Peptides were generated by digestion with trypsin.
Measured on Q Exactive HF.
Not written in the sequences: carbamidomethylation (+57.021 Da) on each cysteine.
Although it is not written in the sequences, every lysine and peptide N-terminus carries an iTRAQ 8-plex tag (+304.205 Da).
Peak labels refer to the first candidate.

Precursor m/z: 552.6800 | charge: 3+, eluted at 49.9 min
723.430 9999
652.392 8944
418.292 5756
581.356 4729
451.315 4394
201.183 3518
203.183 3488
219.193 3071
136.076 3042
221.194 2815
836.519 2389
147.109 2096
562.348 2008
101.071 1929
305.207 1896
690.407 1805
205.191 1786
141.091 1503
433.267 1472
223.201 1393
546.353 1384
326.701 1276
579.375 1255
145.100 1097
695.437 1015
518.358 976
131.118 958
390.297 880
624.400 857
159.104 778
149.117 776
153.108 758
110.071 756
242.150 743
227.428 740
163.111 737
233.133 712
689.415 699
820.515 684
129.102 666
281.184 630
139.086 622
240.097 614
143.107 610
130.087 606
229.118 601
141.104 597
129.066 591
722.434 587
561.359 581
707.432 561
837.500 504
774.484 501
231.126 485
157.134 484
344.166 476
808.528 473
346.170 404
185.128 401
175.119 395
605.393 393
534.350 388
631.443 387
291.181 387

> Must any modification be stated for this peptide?
Negative.

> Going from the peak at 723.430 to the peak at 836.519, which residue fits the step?
The residue matching the gap of 113.089 is leucine or isoleucine (L/I), residue mass 113.084.

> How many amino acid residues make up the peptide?
9 amino acid residues.

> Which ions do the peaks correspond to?
101.07: immonium Q, 136.08: immonium Y, 157.13: int. AI-CO, 185.13: int. AI, 242.15: int. LQ, 390.30: a1, 418.29: b1, 451.32: y1, 561.36: y2-H2O, 562.35: y2-NH3, 579.38: y2, 581.36: b2, 624.40: a3, 652.39: b3, 690.41: y3-NH3, 695.44: a4, 707.43: y3, 723.43: b4, 820.52: y4, 836.52: b5

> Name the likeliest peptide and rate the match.
LYAAILQQK
Confidence in the match: confident
Other candidates: n/a

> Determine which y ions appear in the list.
y1, y2, y3 and y4.